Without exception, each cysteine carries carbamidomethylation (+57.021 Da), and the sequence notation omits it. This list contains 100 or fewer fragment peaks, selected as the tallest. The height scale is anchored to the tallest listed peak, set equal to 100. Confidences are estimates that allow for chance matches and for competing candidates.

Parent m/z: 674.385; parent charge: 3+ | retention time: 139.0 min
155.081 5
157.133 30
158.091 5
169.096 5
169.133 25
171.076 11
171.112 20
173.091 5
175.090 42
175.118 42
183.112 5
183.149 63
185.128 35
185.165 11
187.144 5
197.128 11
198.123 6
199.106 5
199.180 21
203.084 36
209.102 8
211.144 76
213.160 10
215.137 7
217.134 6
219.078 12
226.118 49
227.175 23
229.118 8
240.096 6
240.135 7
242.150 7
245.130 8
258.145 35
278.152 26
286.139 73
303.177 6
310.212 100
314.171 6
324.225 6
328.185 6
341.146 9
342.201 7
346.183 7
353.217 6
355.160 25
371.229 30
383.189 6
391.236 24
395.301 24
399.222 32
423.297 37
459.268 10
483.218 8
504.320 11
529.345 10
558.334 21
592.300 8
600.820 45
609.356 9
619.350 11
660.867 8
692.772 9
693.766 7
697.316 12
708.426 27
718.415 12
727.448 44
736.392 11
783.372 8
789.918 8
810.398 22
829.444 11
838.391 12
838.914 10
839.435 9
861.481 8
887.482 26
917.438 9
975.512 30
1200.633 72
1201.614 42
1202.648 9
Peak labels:
* 278.152 = y2+ +MK
* 391.236 = y3+ +L
* 504.320 = y4+ +I
* 619.350 = y5+ +D
* 718.415 = y6+ +V
* 975.512 = y8+ +EQ
* 1200.633 = y10+ +PQ
* 600.820 = y10++
* 286.139 = b3+ +N[Deamidated]GI
* 399.222 = b4+ +L
* 609.356 = b6+ +PI
* 708.426 = b7+ +V
* 829.444 = y7-NH3+
* 592.300 = y10-NH3++
* 258.145 = a3+
* 371.229 = a4+
* 310.212 = int. PIV
* 324.225 = int. ILP
* 328.185 = int. VDI
* 342.201 = int. DIL
* 355.160 = int. PQE
* 423.297 = int. LPIV
* 483.218 = int. PQEQ
* 697.316 = int. PQEQVD
Best candidate: N[Deamidated]GILPIVLPQEQVDILMK [65%] / N[Deamidated]GILPIVLPQEQVDLLMK [35%]
Precursor neutral mass: 2020.133 Da

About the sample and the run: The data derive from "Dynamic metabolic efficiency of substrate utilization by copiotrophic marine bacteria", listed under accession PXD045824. Species listed for the study: Alteromonas macleodii and Ruegeria pomeroyi DSS-3. The sample: strain: DSS-3; material: cells; medium: acetate. Protease for the digest: trypsin. Spectra were acquired on Orbitrap Fusion.